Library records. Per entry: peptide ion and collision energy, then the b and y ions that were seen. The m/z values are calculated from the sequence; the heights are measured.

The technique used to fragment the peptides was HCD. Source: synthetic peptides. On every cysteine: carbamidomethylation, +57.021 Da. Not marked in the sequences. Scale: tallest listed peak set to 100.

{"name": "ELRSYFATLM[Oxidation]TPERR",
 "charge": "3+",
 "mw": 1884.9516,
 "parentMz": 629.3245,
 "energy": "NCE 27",
 "peak_list": {"166.1137": [100, "y_2^2+"], "175.1190": [19, "y_1"], "243.1339": [2, "b_2"], "279.1613": [11, "y_4^2+"], "329.6852": [6, "y_5^2+"], "331.2201": [2, "y_2"], "399.2350": [6, "b_3"], "403.2029": [2, "y_6^2+"], "459.7449": [5, "y_7^2+"], "484.7455": [6, "b_8^2+"], "510.2688": [4, "y_8^2+"], "545.7873": [5, "y_9^2+"], "557.3154": [11, "y_4"], "614.8052": [2, "b_10^2+"], "619.3215": [15, "y_10^2+"], "649.3304": [2, "b_5"], "658.3631": [6, "y_5"], "700.8532": [5, "y_11^2+"], "744.3692": [15, "y_12^2+"], "796.3988": [2, "b_6"], "856.4272": [9, "b_14^2+"], "867.4359": [7, "b_7"], "968.4836": [11, "b_8"], "1081.5676": [5, "b_9"], "1555.7461": [11, "b_13"]}}

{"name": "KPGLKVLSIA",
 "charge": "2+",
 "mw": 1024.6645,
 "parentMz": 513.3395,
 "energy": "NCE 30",
 "peak_list": {"203.1390": [55, "y_2"], "226.1550": [28, "b_2"], "290.1711": [10, "y_3"], "368.7576": [26, "b_7^2+"], "396.2605": [44, "b_4"], "412.2737": [39, "b_8^2+"], "449.2920": [50, "y_9^2+"], "468.8157": [100, "b_9^2+"], "524.3555": [10, "b_5"], "623.4239": [20, "b_6"], "630.4185": [7, "y_6"], "736.5080": [57, "b_7"], "800.5240": [20, "y_8"], "823.5400": [77, "b_8"], "897.5768": [79, "y_9"], "936.6241": [5, "b_9"]}}

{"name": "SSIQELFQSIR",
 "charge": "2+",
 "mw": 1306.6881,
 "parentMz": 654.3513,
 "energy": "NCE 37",
 "peak_list": {"175.0713": [18, "b_2"], "175.1190": [40, "y_1"], "288.1554": [8, "b_3"], "288.2030": [12, "y_2"], "325.6847": [2, "y_5^2+"], "375.2350": [39, "y_3"], "416.2140": [5, "b_4"], "503.2936": [44, "y_4"], "545.2566": [6, "b_5"], "650.3621": [90, "y_5"], "763.4461": [83, "y_6"], "892.4887": [100, "y_7"], "1020.5472": [74, "y_8"], "1133.6313": [7, "y_9"]}}